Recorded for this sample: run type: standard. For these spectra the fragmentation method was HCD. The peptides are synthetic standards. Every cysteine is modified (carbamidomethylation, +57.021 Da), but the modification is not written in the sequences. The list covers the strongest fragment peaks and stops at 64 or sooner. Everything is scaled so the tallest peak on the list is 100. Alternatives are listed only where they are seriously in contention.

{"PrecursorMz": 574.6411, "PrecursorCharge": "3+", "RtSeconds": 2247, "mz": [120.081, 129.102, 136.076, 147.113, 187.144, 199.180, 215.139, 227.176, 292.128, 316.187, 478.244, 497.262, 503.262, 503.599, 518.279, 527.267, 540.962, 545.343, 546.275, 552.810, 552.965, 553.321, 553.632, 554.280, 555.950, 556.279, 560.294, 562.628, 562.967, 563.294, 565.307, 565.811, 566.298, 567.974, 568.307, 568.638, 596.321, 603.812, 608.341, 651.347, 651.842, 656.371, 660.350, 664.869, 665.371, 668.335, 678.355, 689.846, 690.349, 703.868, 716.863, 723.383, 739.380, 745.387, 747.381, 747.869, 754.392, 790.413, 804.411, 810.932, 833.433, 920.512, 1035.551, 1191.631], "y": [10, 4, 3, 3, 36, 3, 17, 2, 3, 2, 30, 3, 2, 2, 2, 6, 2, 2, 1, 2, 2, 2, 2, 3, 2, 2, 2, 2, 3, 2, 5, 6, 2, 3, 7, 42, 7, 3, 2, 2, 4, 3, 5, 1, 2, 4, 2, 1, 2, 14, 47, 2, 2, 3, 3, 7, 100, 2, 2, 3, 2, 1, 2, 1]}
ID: TLTSQGVDDFLQAKAK
Estimated probability: 99%
Mass error: +1.1 ppm
Explained intensity: 59%
Bonds covered: 9 of 15
Neutral mass: 1720.901 Da
Fragment annotation: 120.081 (imm F), 129.102 (y1-H2O), 147.113 (y1), 187.144 (a2), 215.139 (b2), 316.187 (b3), 503.262 (y14+++), 503.599 (y14+++ iso1), 518.279 (y9++), 540.962 (y15+++), 545.343 (y5), 568.638 (prec-H2O+++), 596.321 (y11++), 651.347 (y12-H2O++), 651.842 (y12-NH3++), 660.350 (y12++), 703.868 (y13++), 745.387 (y14-H2O++), 754.392 (y14++), 810.932 (y15++), 920.512 (y8), 1035.551 (y9), 1191.631 (y11)